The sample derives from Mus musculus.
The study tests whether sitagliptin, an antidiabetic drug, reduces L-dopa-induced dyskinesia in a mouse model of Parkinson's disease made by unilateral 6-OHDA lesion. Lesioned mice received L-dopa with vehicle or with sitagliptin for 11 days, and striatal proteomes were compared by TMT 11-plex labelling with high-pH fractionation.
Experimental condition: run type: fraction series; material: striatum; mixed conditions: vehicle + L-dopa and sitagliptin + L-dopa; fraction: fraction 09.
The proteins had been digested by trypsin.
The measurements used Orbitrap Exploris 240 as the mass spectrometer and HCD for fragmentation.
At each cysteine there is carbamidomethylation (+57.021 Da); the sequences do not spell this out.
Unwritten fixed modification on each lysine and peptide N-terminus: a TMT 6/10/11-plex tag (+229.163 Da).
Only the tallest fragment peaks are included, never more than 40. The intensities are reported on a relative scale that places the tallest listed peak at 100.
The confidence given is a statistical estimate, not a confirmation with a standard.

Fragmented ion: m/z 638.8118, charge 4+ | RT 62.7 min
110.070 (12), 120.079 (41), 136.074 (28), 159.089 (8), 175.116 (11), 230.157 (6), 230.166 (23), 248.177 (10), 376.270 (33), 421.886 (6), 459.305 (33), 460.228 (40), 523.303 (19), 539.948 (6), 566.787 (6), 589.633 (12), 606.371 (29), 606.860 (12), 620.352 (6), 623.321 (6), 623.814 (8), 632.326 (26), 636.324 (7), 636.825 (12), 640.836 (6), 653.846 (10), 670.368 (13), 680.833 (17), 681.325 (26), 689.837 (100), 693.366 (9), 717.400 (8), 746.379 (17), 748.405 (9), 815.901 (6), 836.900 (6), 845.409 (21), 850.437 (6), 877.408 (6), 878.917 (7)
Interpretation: RDRSQLYDDLM(ox)DEFM(ox)K
Confidence: 0.90
Mods: oxidation on M11 and oxidation on M15
Formula: C103[13C]8H176N26[15N]2O36S2
Monoisotopic mass: 2551.2453 Da
Matched intensity: 72%
Backbone bonds with an ion: 7 of 15
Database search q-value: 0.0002
Source protein: NAD-dependent malic enzyme, mitochondrial (Me2, Q99KE1)
Taxon: Mus musculus
Observed mass: 2551.218 Da
Stretches of unproven order: R1-D8, M11-D12
Identified fragments:
376.270 y1 +K
523.303 y2 +M(ox)
670.368 y3 +F
632.326 b8 2+
421.886 b8 3+
689.837 b9 2+ +D
460.228 b9 3+
746.379 b10 2+ +L
877.408 b12 2+ +M(ox)D
459.305 y2-CH4SO
606.371 y3-CH4SO
850.437 y5-CH4SO
623.321 b8-H2O 2+
623.814 b8-NH3 2+
680.833 b9-H2O 2+
681.325 b9-NH3 2+
120.079 F immonium
136.074 Y immonium
230.166 cleaved tag